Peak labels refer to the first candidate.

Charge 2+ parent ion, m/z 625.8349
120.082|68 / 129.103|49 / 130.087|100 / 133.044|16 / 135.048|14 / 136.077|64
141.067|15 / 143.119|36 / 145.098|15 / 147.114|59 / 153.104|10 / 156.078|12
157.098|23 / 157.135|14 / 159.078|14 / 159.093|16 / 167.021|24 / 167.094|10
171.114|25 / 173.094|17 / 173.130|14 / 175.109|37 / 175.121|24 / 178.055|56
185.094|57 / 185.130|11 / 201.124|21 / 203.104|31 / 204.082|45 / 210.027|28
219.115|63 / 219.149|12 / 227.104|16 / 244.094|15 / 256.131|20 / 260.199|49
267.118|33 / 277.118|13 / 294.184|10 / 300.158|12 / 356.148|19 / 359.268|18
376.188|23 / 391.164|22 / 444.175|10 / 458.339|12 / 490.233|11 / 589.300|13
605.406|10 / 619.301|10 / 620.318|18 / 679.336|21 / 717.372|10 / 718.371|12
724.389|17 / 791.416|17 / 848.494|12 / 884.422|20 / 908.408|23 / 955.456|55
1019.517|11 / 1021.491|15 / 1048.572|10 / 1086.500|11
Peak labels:
147.11  y1 +K
260.20  y2 +L
359.27  y3 +V
458.34  y4 +V
605.41  y5 +F
848.49  y7 +NE
1048.57  y9 +AE
203.10  b2 +TT
129.10  y1-H2O
130.09  y1-NH3
185.09  b2-H2O
256.13  b3-H2O
175.11  a2
376.19  internal-EFV
391.16  internal-NEF
444.18  internal-AENE
490.23  internal-NEFV
120.08  Imm-F
Putative peptide: TTAENEFVVLK (confidence 99%)
Modifications: none
Chemical formula: C56H91N13O19
Theoretical neutral mass: 1249.6554 Da
Mass error: -0.1 ppm
Intensity explained: 38%
Backbone bonds with an ion: 7 of 10

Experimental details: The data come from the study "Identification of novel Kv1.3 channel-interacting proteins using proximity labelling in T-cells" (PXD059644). This one is from Homo sapiens. Proximity-labelling proteomics to find proteins interacting with the Kv1.3 potassium channel in Jurkat T cells. TurboID was fused to the N or C terminus of Kv1.3, or to a C-terminal fusion lacking the PDZ-binding motif, and stably expressed. Biotinylated proteins (streptavidin pull-down) and whole-cell proteomes were compared with untransduced control cells (n=3 per group). Recorded for this sample: strain: Jurkat clone E6-1; material: cells; medium: RPMI-1640 with 10% FBS. Proteins were digested with trypsin. Acquisition instrument: Q Exactive. Where isotope peaks gave a fragment's charge, it was converted to its singly charged m/z.